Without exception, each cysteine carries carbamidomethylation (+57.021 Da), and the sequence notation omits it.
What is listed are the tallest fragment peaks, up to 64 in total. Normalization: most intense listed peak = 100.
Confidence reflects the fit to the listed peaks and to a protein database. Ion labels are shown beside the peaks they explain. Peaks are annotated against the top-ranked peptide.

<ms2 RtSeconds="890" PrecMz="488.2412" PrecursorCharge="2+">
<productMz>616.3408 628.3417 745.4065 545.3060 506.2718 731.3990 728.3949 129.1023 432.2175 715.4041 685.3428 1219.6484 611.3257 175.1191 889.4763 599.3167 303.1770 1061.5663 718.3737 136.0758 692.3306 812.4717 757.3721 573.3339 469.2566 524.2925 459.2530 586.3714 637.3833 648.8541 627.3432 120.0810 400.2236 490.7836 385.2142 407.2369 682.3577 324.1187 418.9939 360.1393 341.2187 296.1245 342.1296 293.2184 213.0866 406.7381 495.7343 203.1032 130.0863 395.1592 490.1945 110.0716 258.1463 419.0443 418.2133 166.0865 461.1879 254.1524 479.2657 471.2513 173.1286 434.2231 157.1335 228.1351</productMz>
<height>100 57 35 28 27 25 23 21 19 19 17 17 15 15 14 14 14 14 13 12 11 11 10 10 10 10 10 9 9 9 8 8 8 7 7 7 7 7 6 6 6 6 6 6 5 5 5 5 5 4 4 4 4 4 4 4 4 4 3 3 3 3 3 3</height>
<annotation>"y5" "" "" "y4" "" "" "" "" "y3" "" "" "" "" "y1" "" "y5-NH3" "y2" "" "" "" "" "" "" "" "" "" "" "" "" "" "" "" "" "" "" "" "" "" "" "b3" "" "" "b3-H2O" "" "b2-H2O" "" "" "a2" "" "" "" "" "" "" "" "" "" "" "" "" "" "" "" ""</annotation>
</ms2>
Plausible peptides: {"(+42.01)-STEALEQR": "almost certain, 99%"}
Mods: acetylation on the N-terminus
Monoisotopic mass: 974.4669 Da
Mass error: +1.0 ppm
Intensity explained: 27%
Backbone bonds with an ion: 5 of 7
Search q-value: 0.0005
Order taken from the database: S1-E3

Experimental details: Sample origin: Chlamydomonas reinhardtii. Sample details: material: cells, membrane-enriched pellet; treatment: UV-B; time: 16 h; medium: High Salt Medium. Digest: trypsin. Spectra were acquired on Q Exactive HF.